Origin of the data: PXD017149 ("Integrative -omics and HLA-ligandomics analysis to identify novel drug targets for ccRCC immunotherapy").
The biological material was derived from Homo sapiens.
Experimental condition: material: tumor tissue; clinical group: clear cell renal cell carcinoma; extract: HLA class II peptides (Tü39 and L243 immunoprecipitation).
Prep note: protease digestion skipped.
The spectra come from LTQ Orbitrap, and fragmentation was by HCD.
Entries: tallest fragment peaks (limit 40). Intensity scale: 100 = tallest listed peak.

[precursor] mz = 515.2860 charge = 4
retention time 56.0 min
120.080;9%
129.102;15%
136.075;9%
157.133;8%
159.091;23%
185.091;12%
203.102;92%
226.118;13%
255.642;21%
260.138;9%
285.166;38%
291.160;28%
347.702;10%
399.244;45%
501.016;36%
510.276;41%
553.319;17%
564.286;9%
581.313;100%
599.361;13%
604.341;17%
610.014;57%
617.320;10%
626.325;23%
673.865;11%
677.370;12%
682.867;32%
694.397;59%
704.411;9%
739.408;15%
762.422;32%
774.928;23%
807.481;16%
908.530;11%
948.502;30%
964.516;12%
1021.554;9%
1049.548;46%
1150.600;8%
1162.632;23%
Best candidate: RQPQAIITWYKRGGSLPS
ID confidence: 0.90
Molecular formula: C93H148N28O25
Error: -1.0 ppm
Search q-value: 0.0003
Protein: Basement membrane-specific heparan sulfate proteoglycan core protein (HSPG2, P98160)
Organism: Homo sapiens
Precursor neutral mass: 2057.115 Da
Residues the ladder does not order: R1-Q2, P3-Q4, Y10-L16, P17-S18
Annotated peaks:
136.08,Imm-Y
159.09,Imm-W
185.09,y2-H2O
203.10,y2
226.12,int QP
255.64,b4++
285.17,b2
291.16,b5++
347.70,b6++
399.24,int KRGG
510.28,b4
553.32,a5
564.29,b5-NH3
581.31,b5
617.32,y11-H2O++
626.33,y11++
673.87,y12-H2O++
677.37,b6-NH3
682.87,y12++
694.40,b6
739.41,y13++
774.93,y14++
807.48,b7
908.53,b8
964.52,y9
1150.60,y10